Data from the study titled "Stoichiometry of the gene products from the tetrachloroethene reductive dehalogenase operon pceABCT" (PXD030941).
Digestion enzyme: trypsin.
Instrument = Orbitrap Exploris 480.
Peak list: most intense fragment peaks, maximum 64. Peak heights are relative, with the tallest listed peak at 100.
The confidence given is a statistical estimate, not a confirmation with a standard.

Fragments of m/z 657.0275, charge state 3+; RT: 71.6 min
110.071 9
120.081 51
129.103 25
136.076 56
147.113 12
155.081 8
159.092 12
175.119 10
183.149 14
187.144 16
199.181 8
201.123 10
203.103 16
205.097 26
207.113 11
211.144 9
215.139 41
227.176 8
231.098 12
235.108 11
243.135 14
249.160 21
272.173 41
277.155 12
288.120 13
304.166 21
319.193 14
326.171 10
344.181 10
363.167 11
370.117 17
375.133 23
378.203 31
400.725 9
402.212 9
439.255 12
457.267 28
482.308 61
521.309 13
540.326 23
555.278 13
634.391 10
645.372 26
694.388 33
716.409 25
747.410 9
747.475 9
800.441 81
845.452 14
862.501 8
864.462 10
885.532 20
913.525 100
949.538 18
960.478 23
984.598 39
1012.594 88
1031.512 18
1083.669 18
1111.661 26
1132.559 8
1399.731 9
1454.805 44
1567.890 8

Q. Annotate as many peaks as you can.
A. 175.12 = y1 | 272.17 = y2 | 482.31 = y4 | 645.37 = y5 | 716.41 = y6 | 845.45 = y7 | 960.48 = y8 | 1031.51 = y9 | 1132.56 = y10 | 1399.73 = y13 | 243.14 = b2 | 344.18 = b3 | 457.27 = b4 | 326.17 = b3-H2O | 439.26 = b4-H2O | 215.14 = a2 | 288.12 = int. TAD | 555.28 = int. PGLTAD | 136.08 = imm. Y

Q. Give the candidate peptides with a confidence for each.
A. LETILPGLTADEAYPIPR - 99%

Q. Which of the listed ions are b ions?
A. b2, b3 and b4.